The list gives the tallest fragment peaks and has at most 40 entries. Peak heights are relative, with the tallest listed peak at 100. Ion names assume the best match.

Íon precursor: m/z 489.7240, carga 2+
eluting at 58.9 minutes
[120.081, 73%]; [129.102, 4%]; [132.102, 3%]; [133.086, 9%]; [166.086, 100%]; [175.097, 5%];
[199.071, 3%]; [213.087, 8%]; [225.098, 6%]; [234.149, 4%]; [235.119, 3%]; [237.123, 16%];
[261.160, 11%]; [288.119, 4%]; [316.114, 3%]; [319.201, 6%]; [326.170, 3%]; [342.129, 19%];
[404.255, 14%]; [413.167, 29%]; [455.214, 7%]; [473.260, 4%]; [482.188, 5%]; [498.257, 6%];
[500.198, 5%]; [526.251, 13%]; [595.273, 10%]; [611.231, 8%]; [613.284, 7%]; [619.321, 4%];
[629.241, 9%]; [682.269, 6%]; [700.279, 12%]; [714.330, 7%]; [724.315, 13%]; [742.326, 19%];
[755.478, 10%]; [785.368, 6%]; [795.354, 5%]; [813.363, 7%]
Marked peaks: 166.086 = y1, 237.123 = y2, 326.170 = b3, 455.214 = b4, 526.251 = b5, 613.284 = b6, 742.326 = b7, 813.363 = b8, 595.273 = b6-H2O, 724.315 = b7-H2O, 795.354 = b8-H2O, 498.257 = a5, 714.330 = a7, 785.368 = a8, 213.087 = int(PD), 288.119 = int(EAS), 316.114 = int(DEA), 342.129 = int(PDE), 413.167 = int(PDEA), 500.198 = int(PDEAS), 629.241 = int(PDEASE), 120.081 = imm F
Proposed peptides: {"LPDEASEAF": "99%"}
PTMs: none
Precursor error: -0.8 ppm
Intensity explained: 76%
Bonds covered: 6 of 8
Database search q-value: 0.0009
Organism: Homo sapiens

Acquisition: Material from Homo sapiens was analysed. Peptides analyzed as is, no protease digest. Mass spectrometer Orbitrap Fusion Lumos, fragmentation HCD.